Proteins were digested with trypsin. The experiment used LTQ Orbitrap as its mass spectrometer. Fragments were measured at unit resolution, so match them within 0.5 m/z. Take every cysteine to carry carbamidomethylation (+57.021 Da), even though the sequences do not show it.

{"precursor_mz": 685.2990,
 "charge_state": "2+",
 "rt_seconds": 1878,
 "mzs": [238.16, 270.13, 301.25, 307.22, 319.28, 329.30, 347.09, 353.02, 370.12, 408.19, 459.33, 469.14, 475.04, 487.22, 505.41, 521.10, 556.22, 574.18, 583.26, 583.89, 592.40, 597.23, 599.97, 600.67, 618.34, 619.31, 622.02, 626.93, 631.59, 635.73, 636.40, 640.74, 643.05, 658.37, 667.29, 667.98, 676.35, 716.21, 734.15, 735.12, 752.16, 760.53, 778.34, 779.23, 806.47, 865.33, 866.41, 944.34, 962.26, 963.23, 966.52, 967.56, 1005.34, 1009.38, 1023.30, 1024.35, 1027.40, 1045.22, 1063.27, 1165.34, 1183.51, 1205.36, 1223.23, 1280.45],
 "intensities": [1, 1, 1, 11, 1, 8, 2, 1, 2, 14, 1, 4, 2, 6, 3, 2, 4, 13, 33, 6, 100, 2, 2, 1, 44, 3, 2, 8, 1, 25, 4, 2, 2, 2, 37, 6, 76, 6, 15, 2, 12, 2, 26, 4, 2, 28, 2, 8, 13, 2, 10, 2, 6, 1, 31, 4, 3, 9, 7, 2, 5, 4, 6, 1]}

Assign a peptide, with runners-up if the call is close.
VSCGTSCPLTCK
ID confidence: near certain

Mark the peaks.
y2 = 307.22; b3 = 347.09; y3 = 408.19; b5-H2O = 487.22; b5 = 505.41; y4 = 521.10; b6-H2O = 574.18; y10-H2O²⁺ = 583.26; y10²⁺ or b6 = 592.40; y5 = 618.34; y5 M+1 = 619.31; y11²⁺ = 635.73; parent-H2O²⁺ = 676.35; b7-H2O = 734.15; b7-H2O M+1 = 735.12; b7 = 752.16; y6 = 778.34; y6 M+1 = 779.23; y7 = 865.33; y7 M+1 = 866.41; b9-H2O = 944.34; b9 = 962.26; b9 M+1 = 963.23; y8 = 966.52; y8 M+1 = 967.56; y9-H2O = 1005.34; y9 = 1023.30; y9 M+1 = 1024.35; b10-H2O = 1045.22; b10 = 1063.27; y10 = 1183.51; b11-H2O = 1205.36